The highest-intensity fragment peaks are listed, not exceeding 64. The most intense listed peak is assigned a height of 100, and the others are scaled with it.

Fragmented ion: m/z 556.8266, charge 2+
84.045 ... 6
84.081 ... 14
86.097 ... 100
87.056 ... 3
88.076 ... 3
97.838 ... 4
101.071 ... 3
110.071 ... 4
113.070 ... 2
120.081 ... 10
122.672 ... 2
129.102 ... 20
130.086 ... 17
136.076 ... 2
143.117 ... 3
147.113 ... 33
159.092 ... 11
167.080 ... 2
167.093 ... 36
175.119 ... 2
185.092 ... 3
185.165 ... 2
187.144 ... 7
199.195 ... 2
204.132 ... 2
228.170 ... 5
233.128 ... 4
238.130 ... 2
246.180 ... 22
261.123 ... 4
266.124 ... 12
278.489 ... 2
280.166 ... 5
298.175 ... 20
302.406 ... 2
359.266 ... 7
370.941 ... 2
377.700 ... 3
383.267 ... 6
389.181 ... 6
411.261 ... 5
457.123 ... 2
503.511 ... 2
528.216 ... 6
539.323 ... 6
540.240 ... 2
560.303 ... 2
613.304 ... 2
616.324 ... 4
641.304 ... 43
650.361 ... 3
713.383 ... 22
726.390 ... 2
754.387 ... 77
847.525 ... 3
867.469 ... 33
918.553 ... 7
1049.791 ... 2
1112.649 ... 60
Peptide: [+57.0215]-HADFLILVK
How sure: leaning
Next best: H[+57.0215]ADFLILVK [doubtful]
Fragment ions (top candidate): imm(K-NH3) at 84.081, imm(L/I) at 86.097, imm(H) at 110.071, imm(F) at 120.081, y1-H2O at 129.102, y1-NH3 at 130.086, y1 at 147.113, a1 at 167.093, y2-H2O at 228.170, a2 at 238.130, y2 at 246.180, b2 at 266.124, y3 at 359.266, b6++ at 377.700, b4 at 528.216, a5 at 613.304, b5 at 641.304, a6 at 726.390, b6 at 754.387, y7 at 847.525, b7 at 867.469, y8 at 918.553, precursor at 1112.649

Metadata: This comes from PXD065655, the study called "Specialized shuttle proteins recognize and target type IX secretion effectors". The specimen is from Flavobacterium johnsoniae. Proteins were subjected to digestion with trypsin. MS instrument: Q Exactive Plus. Where isotope peaks gave a fragment's charge, it was converted to its singly charged m/z.